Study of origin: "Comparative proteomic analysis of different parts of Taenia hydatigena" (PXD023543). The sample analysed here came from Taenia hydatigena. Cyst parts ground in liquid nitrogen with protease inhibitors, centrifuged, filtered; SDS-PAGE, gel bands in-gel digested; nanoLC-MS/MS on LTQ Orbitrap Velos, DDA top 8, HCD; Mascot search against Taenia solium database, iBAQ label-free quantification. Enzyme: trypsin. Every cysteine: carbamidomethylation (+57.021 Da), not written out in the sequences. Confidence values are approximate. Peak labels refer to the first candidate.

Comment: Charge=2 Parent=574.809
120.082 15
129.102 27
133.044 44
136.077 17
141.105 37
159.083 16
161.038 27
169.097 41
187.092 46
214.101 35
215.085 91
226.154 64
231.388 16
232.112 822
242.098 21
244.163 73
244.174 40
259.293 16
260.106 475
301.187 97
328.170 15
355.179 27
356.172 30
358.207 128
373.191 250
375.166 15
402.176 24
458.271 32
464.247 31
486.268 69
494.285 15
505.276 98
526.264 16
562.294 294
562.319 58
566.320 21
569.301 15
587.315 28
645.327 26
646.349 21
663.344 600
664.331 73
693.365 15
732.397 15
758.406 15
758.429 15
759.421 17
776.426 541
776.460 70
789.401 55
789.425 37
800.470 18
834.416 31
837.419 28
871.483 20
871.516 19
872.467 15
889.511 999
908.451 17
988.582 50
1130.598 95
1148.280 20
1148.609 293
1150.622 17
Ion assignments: 120.082 immonium F, 129.102 y1-18, 133.044 a1, 226.154 y2-18, 232.112 a2, 242.098 b2-18, 244.163 y2, 260.106 b2, 301.187 y3, 355.179 b3-18, 358.207 y4, 373.191 b3, 486.268 b4, 505.276 y5, 562.294 y6, 569.301 b5-18, 587.315 b5, 645.327 y7-18, 663.344 y7, 758.429 y8-18, 776.426 y8, 871.516 y9-18, 889.511 y9, 988.582 y10, 1148.609 parent
Possible sequences:
1) CVLLTGFGGPK: almost certain
Mods: only the fixed ones | Chemical formula: C52H85N13O14S | Monoisotopic mass: 1147.6060 Da | Matched intensity: 81% | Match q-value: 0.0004 | Source protein: Synaptic vesicle membrane protein VAT-1 homolog-like (TcWFU_007601, A0ABR4Q459) | Protein positions: 101-111 | Order not shown by the fragments: P10-K11